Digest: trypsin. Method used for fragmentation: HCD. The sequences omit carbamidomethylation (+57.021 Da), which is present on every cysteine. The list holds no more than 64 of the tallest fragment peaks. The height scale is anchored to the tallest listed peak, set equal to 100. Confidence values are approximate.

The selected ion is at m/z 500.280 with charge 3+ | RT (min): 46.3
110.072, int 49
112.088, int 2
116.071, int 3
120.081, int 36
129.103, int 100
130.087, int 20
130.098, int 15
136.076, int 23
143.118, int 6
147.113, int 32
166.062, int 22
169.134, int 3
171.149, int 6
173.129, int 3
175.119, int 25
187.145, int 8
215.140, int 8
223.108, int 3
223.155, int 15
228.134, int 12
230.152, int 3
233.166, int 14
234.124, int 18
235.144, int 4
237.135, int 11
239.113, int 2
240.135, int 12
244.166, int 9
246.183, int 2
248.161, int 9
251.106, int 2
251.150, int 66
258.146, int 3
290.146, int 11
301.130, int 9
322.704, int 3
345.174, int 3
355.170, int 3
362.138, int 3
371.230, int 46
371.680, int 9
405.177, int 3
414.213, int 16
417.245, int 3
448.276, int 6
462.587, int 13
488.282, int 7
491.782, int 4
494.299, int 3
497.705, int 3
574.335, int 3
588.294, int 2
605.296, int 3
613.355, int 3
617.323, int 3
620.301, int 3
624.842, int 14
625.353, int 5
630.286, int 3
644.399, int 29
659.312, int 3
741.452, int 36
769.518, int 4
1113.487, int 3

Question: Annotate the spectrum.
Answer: 110.072 (H immonium), 116.071 (y2-NH3²⁺), 129.103 (y1-H2O), 130.087 (y1-NH3), 136.076 (Y immonium), 147.113 (y1), 187.145 (int. IT-CO), 215.140 (int. IT), 223.155 (a2), 230.152 (y2-H2O), 240.135 (int. EK-H2O), 248.161 (y2), 251.150 (b2), 258.146 (int. EK), 301.130 (int. HY), 322.704 (y6²⁺), 345.174 (int. SEK), 371.230 (y7²⁺), 414.213 (b3), 448.276 (y4), 462.587 (y12³⁺), 494.299 (int. PPVSI), 624.842 (y11²⁺), 630.286 (b5), 644.399 (y6), 741.452 (y7)

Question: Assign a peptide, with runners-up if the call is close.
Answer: LHYSEKPPVSITK
Probability correct: 0.99